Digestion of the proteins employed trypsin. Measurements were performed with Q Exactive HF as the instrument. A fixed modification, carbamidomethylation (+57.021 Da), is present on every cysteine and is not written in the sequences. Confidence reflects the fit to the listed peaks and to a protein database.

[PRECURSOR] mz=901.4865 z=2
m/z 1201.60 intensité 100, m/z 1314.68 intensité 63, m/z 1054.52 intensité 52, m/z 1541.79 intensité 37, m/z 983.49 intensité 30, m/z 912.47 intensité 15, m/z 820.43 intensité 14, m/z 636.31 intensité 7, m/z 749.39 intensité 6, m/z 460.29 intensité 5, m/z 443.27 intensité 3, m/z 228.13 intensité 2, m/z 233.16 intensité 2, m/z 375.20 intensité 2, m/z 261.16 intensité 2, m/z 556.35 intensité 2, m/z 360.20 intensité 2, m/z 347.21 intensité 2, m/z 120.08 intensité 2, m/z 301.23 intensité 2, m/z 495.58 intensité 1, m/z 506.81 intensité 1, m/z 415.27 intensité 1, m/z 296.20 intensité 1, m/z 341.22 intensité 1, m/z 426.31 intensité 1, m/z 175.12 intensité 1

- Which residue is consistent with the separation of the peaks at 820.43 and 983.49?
  The gap is 163.06, which matches tyrosine (Y), residue mass 163.06.

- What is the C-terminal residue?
  Residue: arginine (R).

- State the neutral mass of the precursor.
  1800.958 Da = 2 × (m/z − 1.00728).

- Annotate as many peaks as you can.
  175.12 [y1 +R]; 360.20 [y3 +AN]; 636.31 [y5 +FE]; 749.39 [y6 +L]; 820.43 [y7 +A]; 983.49 [y8 +Y]; 1054.52 [y9 +A]; 1201.60 [y10 +F]; 1314.68 [y11 +L]; 1541.79 [y14 +GGL]; 261.16 [b2 +FL]; 375.20 [b4 +GG]; 233.16 [a2]; 228.13 [int LGG]; 341.22 [int LGGL]; 120.08 [Imm-F]

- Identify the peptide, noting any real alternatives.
  FLGGLLFAYALFEANR
ID confidence: 0.99

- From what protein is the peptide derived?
  Uncharacterized protein (PPAR00522_LOCUS22762, A0A7S0VNC2, Polytomella parva), residues 65 to 80 (other genes whose proteins hold it: 1).